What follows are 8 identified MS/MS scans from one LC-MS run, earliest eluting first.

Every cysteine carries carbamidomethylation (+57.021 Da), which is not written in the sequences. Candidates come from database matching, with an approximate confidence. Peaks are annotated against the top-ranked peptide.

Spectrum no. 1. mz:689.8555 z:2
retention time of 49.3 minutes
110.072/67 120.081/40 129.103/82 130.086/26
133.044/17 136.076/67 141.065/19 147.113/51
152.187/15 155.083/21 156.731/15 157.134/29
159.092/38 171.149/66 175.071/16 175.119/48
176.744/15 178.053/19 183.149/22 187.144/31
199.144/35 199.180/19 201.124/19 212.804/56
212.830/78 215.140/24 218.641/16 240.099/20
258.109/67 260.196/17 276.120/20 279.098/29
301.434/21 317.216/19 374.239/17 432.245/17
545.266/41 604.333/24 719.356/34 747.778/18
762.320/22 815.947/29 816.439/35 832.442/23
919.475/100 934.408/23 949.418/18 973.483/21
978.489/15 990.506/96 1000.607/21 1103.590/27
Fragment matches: {"y1 +K": 147.113, "y5": 604.333, "y6 +D": 719.356, "y7 +I": 832.442, "y8 +S": 919.475, "y9 +A": 990.506, "y10 +L": 1103.590, "b2 +SS": 175.071, "b3 +T": 276.120, "y1-H2O": 129.103, "y1-NH3": 130.086, "y9-NH3": 973.483, "b3-H2O": 258.109}
Potential peptides:
#1 SSTLASIDSELQK | near certain
Formula: C57H99N15O24
Precursor mass error: -1.7 ppm
Bonds covered: 8 of 12
Residues the ladder does not order: S9-Q12

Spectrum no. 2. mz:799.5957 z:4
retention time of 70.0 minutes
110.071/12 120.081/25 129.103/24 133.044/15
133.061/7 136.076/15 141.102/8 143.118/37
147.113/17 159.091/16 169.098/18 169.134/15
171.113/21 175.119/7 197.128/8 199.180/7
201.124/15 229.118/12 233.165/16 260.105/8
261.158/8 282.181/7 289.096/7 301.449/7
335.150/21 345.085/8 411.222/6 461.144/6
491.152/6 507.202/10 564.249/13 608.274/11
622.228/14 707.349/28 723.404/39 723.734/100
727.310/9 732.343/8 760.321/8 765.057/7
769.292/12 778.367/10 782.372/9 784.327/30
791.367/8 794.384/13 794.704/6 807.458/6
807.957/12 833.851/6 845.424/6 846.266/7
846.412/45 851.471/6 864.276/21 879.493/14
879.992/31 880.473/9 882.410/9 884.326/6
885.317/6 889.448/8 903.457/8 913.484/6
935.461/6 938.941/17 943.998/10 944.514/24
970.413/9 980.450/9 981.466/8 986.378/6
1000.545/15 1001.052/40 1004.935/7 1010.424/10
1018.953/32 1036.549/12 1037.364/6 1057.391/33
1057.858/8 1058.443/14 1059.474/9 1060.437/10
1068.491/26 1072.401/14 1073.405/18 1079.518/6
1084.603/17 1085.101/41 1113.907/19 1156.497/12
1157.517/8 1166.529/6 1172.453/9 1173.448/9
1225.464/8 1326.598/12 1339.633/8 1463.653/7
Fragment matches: {"y1 +K": 147.113, "y5": 564.249, "y6 +Y": 727.310, "y7 +G": 784.327, "y8 +W": 970.413, "y10 +VS": 1156.497, "y12 +GI": 1326.598, "y13 +H": 1463.653, "y13²⁺": 732.343, "y17²⁺": 938.941, "y18²⁺ +C": 1018.953, "y19²⁺ +V": 1068.491, "y21²⁺ +PV": 1166.529, "b4": 491.152, "b9": 864.276, "y1-H2O": 129.103, "y18-NH3²⁺": 1010.424, "y19-H2O²⁺": 1059.474, "b3-H2O": 345.085, "b9-H2O": 846.266, "int GCA": 289.096, "int CQGD": 461.144, "Imm-H": 110.071, "Imm-C(cam)": 133.044, "Imm-Y": 136.076, "Imm-W": 159.091}
Potential peptides:
#1 DSCQGDSGGPVVCNGELHGIVSWGYGCAEK | very likely
Formula: C132H199N39O48S3
Precursor mass error: +1.4 ppm
Bonds covered: 13 of 29
Residues the ladder does not order: D1-Q4, G5-G9, P10-V11, N14-L17, G19-I20, V21-S22, G26-E29

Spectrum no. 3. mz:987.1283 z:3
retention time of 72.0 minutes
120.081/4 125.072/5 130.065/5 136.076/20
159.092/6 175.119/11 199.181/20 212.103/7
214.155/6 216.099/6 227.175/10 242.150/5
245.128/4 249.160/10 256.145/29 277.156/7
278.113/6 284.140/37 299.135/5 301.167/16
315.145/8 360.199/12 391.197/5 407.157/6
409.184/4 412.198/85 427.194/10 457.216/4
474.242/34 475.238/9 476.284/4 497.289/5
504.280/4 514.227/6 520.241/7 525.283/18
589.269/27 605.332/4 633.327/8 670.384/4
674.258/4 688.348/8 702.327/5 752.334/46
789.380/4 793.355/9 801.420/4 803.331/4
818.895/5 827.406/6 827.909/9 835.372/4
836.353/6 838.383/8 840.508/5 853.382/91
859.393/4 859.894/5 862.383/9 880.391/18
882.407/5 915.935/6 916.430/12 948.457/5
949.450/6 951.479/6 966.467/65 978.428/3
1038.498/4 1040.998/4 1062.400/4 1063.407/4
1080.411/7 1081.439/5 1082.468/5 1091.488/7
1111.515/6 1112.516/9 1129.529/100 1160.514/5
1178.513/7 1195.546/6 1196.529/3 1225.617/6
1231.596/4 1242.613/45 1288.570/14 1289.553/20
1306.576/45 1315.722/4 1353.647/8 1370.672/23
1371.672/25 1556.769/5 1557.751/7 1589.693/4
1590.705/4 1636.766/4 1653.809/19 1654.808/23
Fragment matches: {"y1 +R": 175.119, "y3 +GQ": 360.199, "y4 +N": 474.242, "y5 +D": 589.269, "y6 +Y": 752.334, "y7 +T": 853.382, "y7²⁺": 427.194, "y8 +L": 966.467, "y9 +Y": 1129.529, "y10 +I": 1242.613, "y11 +Q": 1370.672, "y13 +PW": 1653.809, "y13²⁺": 827.406, "b2 +II": 227.175, "b5 +GGY": 504.280, "b6 +E": 633.327, "b7 +C": 793.355, "b8 +S": 880.391, "b10 +PN": 1091.488, "b11 +S": 1178.513, "b12 +Q": 1306.576, "y4-NH3": 457.216, "y7-H2O": 835.372, "y7-NH3": 836.353, "y8-H2O": 948.457, "y9-H2O": 1111.515, "y11-NH3": 1353.647, "y13-NH3": 1636.766, "y13-NH3²⁺": 818.895, "b8-H2O": 862.383, "b11-H2O": 1160.514, "b12-H2O": 1288.570, "b12-NH3": 1289.553, "a2": 199.181, "a5": 476.284, "a6": 605.332, "int PN": 212.103, "int QI-CO": 214.155, "int SQ": 216.099, "int QI": 242.150, "int IY-CO": 249.160, "int PW-CO": 256.145, "int IY": 277.156, "int GGY": 278.113, "int PW": 284.140, "int SPN": 299.135, "int WQ": 315.145, "int IGGY": 391.197, "int GGYE": 407.157, "int QPW": 412.198, "int PWQI": 525.283, "int PWQIY": 688.348, "Imm-Y": 136.076, "Imm-W": 159.092, "y13²⁺ 13C": 827.909, "y11 13C": 1371.672, "y13 13C": 1654.808}
Potential peptides:
#1 IIGGYECSPNSQPWQIYLTYDNGQR | near certain
Formula: C131H191N35O42S
Precursor mass error: +0.8 ppm
Bonds covered: 18 of 24
Residues the ladder does not order: G3-Y5, P9-N10, P13-W14, G23-Q24

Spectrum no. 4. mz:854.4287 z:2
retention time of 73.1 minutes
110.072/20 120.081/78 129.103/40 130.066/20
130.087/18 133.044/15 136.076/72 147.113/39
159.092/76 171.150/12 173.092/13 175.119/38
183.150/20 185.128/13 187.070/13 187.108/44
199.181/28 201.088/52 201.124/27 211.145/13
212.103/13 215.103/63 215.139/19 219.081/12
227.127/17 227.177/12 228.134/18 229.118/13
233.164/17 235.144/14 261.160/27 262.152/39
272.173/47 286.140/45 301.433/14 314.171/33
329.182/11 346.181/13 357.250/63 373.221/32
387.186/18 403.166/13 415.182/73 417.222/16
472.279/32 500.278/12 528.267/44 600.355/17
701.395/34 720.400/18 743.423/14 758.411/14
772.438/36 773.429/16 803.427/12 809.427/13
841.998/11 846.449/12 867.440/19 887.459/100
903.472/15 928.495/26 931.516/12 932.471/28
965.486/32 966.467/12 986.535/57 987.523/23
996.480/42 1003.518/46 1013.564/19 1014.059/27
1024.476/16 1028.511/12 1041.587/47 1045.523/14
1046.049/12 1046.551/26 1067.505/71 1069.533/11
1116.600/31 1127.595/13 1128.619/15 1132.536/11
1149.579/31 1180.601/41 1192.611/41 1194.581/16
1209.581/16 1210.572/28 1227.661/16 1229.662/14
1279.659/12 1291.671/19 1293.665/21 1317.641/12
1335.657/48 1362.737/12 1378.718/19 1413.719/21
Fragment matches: {"y1 +K": 147.113, "y3 +PI": 357.250, "y4 +D": 472.279, "y6 +TF": 720.400, "y7 +M[Oxidation]": 867.440, "y8 +E": 996.480, "y9 +A": 1067.505, "y10 +L": 1180.601, "y11 +L": 1293.665, "b2 +DV": 215.103, "b3 +A": 286.140, "b4 +E": 415.182, "b5 +L": 528.267, "y1-H2O": 129.103, "y1-NH3": 130.087, "y7-CH4SO": 803.427, "y8-CH4SO": 932.471, "y9-CH4SO": 1003.518, "y10-CH4SO": 1116.600, "a2": 187.108, "a4": 387.186, "int AEL": 314.171, "Imm-F": 120.081}
Potential peptides:
#1 DVAELLAEM[Oxidation]TFDPIK | near certain
Formula: C76H122N16O26S
Precursor mass error: -0.5 ppm
Bonds covered: 11 of 14
Residues the ladder does not order: D1-V2, T10-F11, P13-I14
Probably mixed in: KLVIGGEACLWGEYVDATNLTPR (3+, m/z 854.77): y1 175.119, y2 272.173, y3 373.221, y6 701.395, y7 772.438, y8 887.459, b9 928.495, y9 986.535, b11 1227.661, y12 1335.657, b13 1413.719

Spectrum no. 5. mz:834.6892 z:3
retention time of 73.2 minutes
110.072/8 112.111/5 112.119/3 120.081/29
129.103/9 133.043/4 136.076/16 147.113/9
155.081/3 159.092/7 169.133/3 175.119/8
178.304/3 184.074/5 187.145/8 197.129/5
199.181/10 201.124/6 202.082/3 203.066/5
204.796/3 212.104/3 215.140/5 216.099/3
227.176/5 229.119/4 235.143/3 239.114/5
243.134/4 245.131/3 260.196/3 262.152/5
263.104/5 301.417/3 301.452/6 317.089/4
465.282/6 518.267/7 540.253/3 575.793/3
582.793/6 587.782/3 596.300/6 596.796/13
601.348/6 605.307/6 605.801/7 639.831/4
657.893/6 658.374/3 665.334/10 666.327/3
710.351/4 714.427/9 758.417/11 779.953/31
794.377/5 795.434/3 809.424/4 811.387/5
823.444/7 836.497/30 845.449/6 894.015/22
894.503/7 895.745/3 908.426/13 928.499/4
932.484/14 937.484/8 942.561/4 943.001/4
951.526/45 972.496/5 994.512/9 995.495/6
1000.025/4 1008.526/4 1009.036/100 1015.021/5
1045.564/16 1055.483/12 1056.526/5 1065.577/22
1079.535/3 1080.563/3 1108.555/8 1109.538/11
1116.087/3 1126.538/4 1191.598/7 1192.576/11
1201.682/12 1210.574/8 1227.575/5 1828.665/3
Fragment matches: {"y1 +R": 175.119, "y4 +TNQ": 518.267, "y5 +F": 665.334, "y6 +E": 794.377, "y7 +N": 908.426, "y8 +F": 1055.483, "y9 +A": 1126.538, "y10 +T": 1227.575, "b2 +SD": 203.066, "Imm-F": 120.081, "Imm-C(cam)": 133.043, "Imm-Y": 136.076}
Potential peptides:
#1 SDFTDSGEYICTAFNEFTNQR | very likely
Formula: C107H152N28O40S
Precursor mass error: +0.7 ppm
Bonds covered: 9 of 20
Residues the ladder does not order: S1-D2, F3-C11, T18-Q20

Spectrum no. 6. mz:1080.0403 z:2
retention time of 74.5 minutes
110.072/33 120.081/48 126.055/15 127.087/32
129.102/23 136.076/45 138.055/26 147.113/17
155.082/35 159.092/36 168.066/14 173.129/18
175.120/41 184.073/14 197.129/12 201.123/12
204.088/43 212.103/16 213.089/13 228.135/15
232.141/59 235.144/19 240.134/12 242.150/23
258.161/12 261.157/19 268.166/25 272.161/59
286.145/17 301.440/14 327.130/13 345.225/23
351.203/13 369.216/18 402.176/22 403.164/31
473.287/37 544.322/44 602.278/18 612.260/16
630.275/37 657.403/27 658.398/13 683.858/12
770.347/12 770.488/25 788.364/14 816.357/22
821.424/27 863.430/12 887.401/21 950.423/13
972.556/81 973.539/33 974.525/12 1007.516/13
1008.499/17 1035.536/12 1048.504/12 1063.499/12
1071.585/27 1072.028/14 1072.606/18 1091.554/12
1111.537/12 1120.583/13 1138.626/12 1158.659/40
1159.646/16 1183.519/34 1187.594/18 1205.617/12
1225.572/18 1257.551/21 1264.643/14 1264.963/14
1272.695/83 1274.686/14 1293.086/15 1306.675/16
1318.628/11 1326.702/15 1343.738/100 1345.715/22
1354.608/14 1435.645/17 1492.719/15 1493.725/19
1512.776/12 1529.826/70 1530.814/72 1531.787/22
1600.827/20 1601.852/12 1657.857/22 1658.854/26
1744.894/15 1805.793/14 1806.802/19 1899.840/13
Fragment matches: {"y1 +R": 175.120, "y2 +G": 232.141, "y3 +I": 345.225, "y4 +Q": 473.287, "y5 +A": 544.322, "y6 +L": 657.403, "y7 +I": 770.488, "y9 +SD": 972.556, "y11 +SV": 1158.659, "y12 +N": 1272.695, "y13 +A": 1343.738, "y14 +W": 1529.826, "y15 +A": 1600.827, "y16 +G": 1657.857, "y17 +S": 1744.894, "b3 +DGI": 286.145, "b7": 630.275, "b8 +W": 816.357, "b9 +A": 887.401, "y13-NH3": 1326.702, "y14-NH3": 1512.776, "b7-H2O": 612.260, "b13-NH3": 1257.551, "a7": 602.278, "a8": 788.364, "int SGAW": 402.176, "Imm-W": 159.092, "y16 13C": 1658.854}
Potential peptides:
#1 DGIESGAWANSVSDILAQIGR | near certain
Formula: C92H147N27O33
Precursor mass error: +0.3 ppm
Bonds covered: 16 of 20
Residues the ladder does not order: D1-I3, S11-V12, S13-D14

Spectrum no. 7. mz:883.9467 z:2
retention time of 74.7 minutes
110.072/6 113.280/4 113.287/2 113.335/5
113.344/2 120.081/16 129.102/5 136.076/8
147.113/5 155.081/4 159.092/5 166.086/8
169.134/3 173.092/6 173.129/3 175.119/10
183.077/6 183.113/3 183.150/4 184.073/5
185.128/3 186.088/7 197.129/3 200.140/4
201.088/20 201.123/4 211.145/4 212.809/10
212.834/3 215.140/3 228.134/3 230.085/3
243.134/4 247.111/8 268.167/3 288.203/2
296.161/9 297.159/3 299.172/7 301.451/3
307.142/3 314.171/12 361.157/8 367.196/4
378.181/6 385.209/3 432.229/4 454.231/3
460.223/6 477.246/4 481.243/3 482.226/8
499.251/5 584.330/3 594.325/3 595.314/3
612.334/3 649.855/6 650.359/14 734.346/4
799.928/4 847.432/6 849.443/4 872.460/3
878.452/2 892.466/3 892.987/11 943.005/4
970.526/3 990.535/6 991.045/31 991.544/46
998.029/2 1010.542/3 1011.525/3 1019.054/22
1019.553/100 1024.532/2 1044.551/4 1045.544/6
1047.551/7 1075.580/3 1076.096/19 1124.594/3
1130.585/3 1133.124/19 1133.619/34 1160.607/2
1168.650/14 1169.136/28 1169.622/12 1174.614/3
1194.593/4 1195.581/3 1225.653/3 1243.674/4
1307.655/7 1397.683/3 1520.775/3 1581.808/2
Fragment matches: {"y1 +K": 147.113, "y2 +C": 307.142, "y3 +A": 378.181, "y4 +V": 477.246, "y6 +EQ": 734.346, "y7 +L": 847.432, "y9 +SI": 1047.551, "y10 +M[Oxidation]": 1194.593, "y11 +L": 1307.655, "y13 +NV": 1520.775, "b2 +VM[Oxidation]": 247.111, "b3 +N": 361.157, "b4 +V": 460.223, "y1-H2O": 129.102, "y10-CH4SO": 1130.585, "y11-CH4SO": 1243.674, "b2-CH4SO": 183.113, "a4": 432.229}
Potential peptides:
#1 VM[Oxidation]NVLM[Oxidation]SILEQVACK | very likely
Formula: C74H131N19O24S3
Precursor mass error: +0.7 ppm
Bonds covered: 11 of 14
Residues the ladder does not order: V1-M2, S7-I8, E10-Q11
Probably mixed in: EALANIGPVSVAIDATRPQFIFYR (3+, m/z 883.48): y1 175.119, b2 201.088, b3 314.171, b4 385.209, b5 499.251, b6 612.334

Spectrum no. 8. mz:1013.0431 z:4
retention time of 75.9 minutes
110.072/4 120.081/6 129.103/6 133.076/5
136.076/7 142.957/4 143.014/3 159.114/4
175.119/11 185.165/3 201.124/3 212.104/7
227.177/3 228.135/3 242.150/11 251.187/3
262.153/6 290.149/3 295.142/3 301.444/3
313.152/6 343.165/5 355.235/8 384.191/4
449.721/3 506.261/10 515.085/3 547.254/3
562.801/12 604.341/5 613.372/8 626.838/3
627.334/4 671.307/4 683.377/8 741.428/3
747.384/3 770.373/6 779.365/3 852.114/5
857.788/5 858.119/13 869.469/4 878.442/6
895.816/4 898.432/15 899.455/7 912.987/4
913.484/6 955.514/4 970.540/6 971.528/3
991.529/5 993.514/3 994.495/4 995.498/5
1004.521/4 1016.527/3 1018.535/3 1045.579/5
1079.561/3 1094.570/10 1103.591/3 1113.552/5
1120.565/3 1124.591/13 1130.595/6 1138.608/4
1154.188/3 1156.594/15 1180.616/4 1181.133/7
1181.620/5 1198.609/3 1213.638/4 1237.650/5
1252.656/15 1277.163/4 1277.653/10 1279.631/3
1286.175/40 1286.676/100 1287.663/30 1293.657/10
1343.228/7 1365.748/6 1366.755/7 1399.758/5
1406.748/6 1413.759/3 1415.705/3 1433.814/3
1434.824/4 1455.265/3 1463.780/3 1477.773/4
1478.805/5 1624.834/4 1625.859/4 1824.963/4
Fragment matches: {"y1 +R": 175.119, "y2 +D": 290.149, "y5 +PLI": 613.372, "y6 +Q": 741.428, "y9 +AAS": 970.540, "y11 +GE": 1156.594, "y12 +H": 1293.657, "y13 +L": 1406.748, "y14 +A": 1477.773, "y15 +F": 1624.834, "y16²⁺ +L": 869.469, "y17 +S": 1824.963, "y17²⁺": 912.987, "y20²⁺ +YSI": 1094.570, "y22²⁺ +TA": 1180.616, "y23²⁺ +N": 1237.650, "y24²⁺ +P": 1286.175, "y24³⁺": 857.788, "b3 +VGA": 228.135, "b4 +D": 343.165, "b7 +VND": 671.307, "b8 +V": 770.373, "b9 +Q": 898.432, "b11 +LL": 1124.591, "b12 +Q": 1252.656, "b13 +L": 1365.748, "b14 +L": 1478.805, "y19-NH3²⁺": 1004.521, "y24-H2O²⁺": 1277.163, "y24-NH3²⁺": 1277.653, "b10-H2O": 993.514, "b10-NH3": 994.495, "a2": 129.103, "int PNT-H2O": 295.142, "int PNT": 313.152, "int QLL": 355.235, "int PNTA": 384.191, "int PNTAY": 547.254, "Imm-H": 110.072, "Imm-F": 120.081, "Imm-Y": 136.076, "y24³⁺ 13C": 858.119, "y17²⁺ 13C": 913.484, "b10-NH3 13C": 995.498, "y24²⁺ 13C": 1286.676, "b13 13C": 1366.755}
Potential peptides:
#1 VGADVNDVQLLQLLPNTAYSISLFALHGEAASQPLIDR | near certain
Formula: C181H290N48O57
Precursor mass error: +4.0 ppm
Bonds covered: 24 of 37
Residues the ladder does not order: V1-A3, V5-D7, T17-A18, Y19-I21, G28-E29, A30-S32, P34-I36

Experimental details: Sample source (organism): Danio rerio. Recorded for this sample: material: gastrointestinal tract. Digestion enzyme: trypsin. Acquired on Q Exactive HF with HCD.